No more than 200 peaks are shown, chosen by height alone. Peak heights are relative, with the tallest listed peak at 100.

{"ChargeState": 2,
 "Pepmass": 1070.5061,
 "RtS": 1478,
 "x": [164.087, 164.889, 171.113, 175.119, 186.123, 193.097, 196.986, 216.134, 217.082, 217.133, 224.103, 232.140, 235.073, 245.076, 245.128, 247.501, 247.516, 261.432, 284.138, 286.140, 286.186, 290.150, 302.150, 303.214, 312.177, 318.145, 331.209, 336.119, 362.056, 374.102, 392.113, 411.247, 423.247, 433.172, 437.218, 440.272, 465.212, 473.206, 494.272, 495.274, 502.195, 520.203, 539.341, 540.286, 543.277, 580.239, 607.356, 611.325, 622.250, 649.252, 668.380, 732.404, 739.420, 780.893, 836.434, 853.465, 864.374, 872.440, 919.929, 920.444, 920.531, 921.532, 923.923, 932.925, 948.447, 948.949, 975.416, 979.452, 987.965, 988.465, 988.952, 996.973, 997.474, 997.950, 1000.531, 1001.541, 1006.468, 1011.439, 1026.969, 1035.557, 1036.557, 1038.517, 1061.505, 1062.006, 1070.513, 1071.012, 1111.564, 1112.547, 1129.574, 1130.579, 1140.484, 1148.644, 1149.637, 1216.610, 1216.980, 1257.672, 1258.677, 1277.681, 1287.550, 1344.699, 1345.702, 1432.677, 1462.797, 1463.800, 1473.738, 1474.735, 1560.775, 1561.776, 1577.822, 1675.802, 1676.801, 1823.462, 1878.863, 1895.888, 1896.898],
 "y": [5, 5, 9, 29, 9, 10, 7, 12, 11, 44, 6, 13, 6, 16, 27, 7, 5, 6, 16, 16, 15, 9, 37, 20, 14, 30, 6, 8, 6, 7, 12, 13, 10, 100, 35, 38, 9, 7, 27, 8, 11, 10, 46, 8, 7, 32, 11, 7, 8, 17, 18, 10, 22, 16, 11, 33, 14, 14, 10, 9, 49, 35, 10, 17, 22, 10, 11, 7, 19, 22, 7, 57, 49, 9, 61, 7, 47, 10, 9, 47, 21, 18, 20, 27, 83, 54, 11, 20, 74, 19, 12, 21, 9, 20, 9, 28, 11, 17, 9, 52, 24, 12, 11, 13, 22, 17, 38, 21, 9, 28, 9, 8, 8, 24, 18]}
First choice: FPGYDSESKEFNAEVHRK
How sure: very strong, 99%
Other candidates: -
Modified residues: none | Precursor mass error: -2.1 ppm | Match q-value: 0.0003 | Protein's organism: Homo sapiens | Observed mass: 2138.998 Da
Ions assigned:
433.172 → internal PGYD
1070.513 → prec++
1129.574 → y9
1000.531 → y8
996.973 → y17++
1071.012 → prec++ isotope
1344.699 → y11
997.474 → y17++ isotope
539.341 → y4
217.133 → a2
1560.775 → y13
440.272 → y3
302.150 → b3
437.218 → a4
853.465 → y7
580.239 → b5
318.145 → internal PGY
1675.802 → y14
1257.672 → y10
245.128 → b2
1062.006 → prec-H2O++ isotope
1895.888 → y16
1345.702 → y11 isotope
948.447 → y16++
988.465 → y17-H2O++ isotope
1473.738 → y12
739.420 → y6
1561.776 → y13 isotope
303.214 → y2
1112.547 → y9-NH3
1061.505 → prec-H2O++
987.965 → y17-H2O++
1130.579 → y9 isotope
668.380 → y5
1896.898 → y16 isotope
1474.735 → y12 isotope
780.893 → y13++
284.138 → b3-H2O
286.186 → y2-NH3
216.134 → internal SK
1140.484 → b10
836.434 → y7-NH3
1258.677 → y10 isotope
217.082 → internal SE
1111.564 → y9-H2O
423.247 → y3-NH3
948.949 → y16++ isotope
520.203 → internal PGYDS
1011.439 → b9
919.929 → y15++
1287.550 → b11
1676.801 → y14 isotope
465.212 → b4
1878.863 → y16-NH3
336.119 → internal GYD
1001.541 → y8 isotope

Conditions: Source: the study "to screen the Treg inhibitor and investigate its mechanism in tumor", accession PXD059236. Organism of origin: Homo sapiens. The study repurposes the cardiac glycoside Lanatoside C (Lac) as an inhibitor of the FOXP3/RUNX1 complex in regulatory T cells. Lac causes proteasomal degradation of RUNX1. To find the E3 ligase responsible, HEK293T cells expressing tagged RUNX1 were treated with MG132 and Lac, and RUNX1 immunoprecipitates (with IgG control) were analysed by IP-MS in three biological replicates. 293T-RUNX1-Clu-Myc cells pretreated with MG132 (5 µM, 1 h), then Lac for 6 h; anti-RUNX1 or IgG immunoprecipitation, SDS-PAGE with silver staining, gel strips cut into 2 mm slices, in-gel digestion; Orbitrap Fusion Lumos LC-MS/MS. Conditions of this sample: strain: HEK293T expressing RUNX1-Clu-Myc; genotype: overexpression of RUNX1-Clu-Myc; treatment: MG132 then Lanatoside C; dose: MG132 5 µM; time: MG132 1 h, then Lanatoside C 6 h. Digestion protease: trypsin. Fragmentation: HCD; instrument: Orbitrap Fusion Lumos.